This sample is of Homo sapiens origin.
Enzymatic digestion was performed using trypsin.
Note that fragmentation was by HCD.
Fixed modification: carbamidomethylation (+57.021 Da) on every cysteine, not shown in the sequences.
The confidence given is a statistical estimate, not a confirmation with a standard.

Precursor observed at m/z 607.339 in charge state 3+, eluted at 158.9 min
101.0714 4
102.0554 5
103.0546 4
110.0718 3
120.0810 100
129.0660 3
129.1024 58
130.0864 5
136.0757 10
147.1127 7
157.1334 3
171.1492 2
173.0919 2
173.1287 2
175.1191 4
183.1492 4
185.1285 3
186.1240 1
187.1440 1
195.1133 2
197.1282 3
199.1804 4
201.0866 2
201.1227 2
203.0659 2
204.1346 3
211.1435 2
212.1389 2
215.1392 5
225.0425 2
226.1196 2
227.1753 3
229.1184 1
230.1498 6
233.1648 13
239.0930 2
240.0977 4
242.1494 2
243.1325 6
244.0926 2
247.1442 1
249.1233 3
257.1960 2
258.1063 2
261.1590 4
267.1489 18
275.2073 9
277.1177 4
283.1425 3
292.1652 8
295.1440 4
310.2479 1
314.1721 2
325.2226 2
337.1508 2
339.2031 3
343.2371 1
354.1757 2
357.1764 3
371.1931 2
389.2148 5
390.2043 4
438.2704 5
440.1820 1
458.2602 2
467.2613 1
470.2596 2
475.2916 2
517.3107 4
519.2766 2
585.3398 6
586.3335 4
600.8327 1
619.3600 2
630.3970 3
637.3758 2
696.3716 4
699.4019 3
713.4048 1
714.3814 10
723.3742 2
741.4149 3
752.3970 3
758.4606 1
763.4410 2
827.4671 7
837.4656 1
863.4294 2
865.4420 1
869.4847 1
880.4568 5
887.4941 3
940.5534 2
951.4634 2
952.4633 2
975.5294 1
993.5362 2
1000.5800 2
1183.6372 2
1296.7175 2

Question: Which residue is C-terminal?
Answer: The residue is lysine (K).

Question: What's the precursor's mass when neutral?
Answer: Evaluating 3 × (m/z − 1.00728) gives 1818.995 Da.

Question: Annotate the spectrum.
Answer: 101.0714 [imm. Q] | 102.0554 [imm. E] | 120.0810 [imm. F] | 129.1024 [y1-H2O] | 130.0864 [y1-NH3] | 136.0757 [imm. Y] | 147.1127 [y1] | 199.1804 [LI-CO internal] | 201.1227 [LD-CO internal] | 212.1389 [TK-H2O internal] | 215.1392 [IE-CO internal] | 227.1753 [LI internal] | 229.1184 [LD internal] | 230.1498 [TK internal] | 242.1494 [QL internal] | 243.1325 [IE internal] | 244.0926 [DQ internal] | 249.1233 [FT internal] | 257.1960 [y2-H2O] | 267.1489 [a2] | 275.2073 [y2] | 277.1177 [EF internal] | 292.1652 [YK internal] | 295.1440 [b2] | 357.1764 [LDQ internal] | 390.2043 [IEF internal] | 438.2704 [y3] | 440.1820 [EFY internal] | 458.2602 [TKLD internal] | 470.2596 [LDQL internal] | 585.3398 [y4] | 619.3600 [b5-H2O] | 637.3758 [b5] | 696.3716 [y5-H2O] | 714.3814 [y5] | 752.3970 [b6] | 763.4410 [y12 2+] | 827.4671 [y6] | 863.4294 [b7-NH3] | 880.4568 [b7] | 940.5534 [y7] | 975.5294 [b8-H2O] | 993.5362 [b8] | 1183.6372 [y9] | 1296.7175 [y10]

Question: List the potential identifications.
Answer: FFTKLDQLIEFYKK
Confidence: near certain, 99%
Could also be: none found